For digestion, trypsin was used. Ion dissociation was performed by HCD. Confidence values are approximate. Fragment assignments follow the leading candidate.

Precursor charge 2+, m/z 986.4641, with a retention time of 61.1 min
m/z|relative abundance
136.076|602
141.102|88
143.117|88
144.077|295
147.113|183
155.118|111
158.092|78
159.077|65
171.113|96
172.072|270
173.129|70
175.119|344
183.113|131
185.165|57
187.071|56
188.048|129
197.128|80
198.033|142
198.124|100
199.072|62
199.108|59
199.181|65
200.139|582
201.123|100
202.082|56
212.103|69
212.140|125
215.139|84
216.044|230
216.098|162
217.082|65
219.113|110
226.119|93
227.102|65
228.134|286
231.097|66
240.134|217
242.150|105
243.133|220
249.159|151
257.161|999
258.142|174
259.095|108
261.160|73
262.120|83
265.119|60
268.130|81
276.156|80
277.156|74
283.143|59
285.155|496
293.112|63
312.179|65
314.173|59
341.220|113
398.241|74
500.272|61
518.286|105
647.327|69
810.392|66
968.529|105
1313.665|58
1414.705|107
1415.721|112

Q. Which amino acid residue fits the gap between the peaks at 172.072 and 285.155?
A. Observed 113.083, residue mass 113.084, matched to leucine or isoleucine (L/I).

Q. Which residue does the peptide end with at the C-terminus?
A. Residue: lysine (K).

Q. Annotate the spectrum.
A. 136.076 imm. Y, 144.077 a(1), 147.113 y(1), 172.072 b(1), 257.161 a(2), 258.142 y(2)-H2O, 268.130 b(2)-NH3, 276.156 y(2), 285.155 b(2), 314.173 internal LEA, 398.241 b(3), 500.272 y(4)-H2O, 518.286 y(4), 647.327 y(5), 810.392 y(6)

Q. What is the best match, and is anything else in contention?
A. [+57.0215]-NILEASFNTDYEEIEK
ID confidence: 0.85

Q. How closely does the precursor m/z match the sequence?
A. The calculated m/z comes out at 986.4627, for an error of +1.4 ppm.

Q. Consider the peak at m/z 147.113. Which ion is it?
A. That peak, m/z 147.113, is y(1): the last residue (K), charge 1+.

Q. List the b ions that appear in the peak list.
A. b1, b2 and b3.

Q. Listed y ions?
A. y1, y2, y4, y5 and y6.